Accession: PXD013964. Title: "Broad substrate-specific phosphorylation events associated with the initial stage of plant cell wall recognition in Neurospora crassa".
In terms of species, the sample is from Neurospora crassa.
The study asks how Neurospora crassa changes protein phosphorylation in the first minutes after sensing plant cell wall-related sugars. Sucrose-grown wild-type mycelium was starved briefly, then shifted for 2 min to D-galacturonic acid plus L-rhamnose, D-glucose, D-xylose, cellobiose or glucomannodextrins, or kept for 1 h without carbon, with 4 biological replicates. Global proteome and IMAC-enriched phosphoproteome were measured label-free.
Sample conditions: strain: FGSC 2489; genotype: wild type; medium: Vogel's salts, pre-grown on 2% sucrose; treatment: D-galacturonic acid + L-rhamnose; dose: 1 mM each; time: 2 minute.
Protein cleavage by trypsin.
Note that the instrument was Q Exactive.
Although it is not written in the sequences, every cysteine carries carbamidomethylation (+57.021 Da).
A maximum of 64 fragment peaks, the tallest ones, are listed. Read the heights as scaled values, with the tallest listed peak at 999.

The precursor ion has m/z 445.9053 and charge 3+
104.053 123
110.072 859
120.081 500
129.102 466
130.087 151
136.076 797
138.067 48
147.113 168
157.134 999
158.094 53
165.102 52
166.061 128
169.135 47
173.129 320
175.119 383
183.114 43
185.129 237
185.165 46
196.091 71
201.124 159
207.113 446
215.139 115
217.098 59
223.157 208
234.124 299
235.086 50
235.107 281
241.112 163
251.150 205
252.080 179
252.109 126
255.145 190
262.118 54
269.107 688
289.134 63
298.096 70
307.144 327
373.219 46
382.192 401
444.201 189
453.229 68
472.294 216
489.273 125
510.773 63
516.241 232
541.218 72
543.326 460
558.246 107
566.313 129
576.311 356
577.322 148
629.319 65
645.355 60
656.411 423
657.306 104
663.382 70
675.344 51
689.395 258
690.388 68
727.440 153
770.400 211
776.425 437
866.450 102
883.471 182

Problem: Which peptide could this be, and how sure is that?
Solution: AIMHLLVNHCK
Estimated probability: 0.99
Other candidates: -

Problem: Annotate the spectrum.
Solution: 104.053 immonium M, 110.072 immonium H, 129.102 y1-H2O, 130.087 y1-NH3, 147.113 y1, 157.134 a2, 185.129 b2, 289.134 y2-H2O, 307.144 y2, 382.192 IMH internal, 444.201 y3, 453.229 b4, 510.773 y8++, 541.218 y4-NH3, 558.246 y4, 566.313 b5, 770.400 y6, 866.450 y7-NH3

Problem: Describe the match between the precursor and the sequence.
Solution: -0.8 ppm, based on a calculated m/z of 445.9057.

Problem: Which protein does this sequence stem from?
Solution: dynamin GTPase (NCU09808, Q7SDJ3), residues 739 to 749.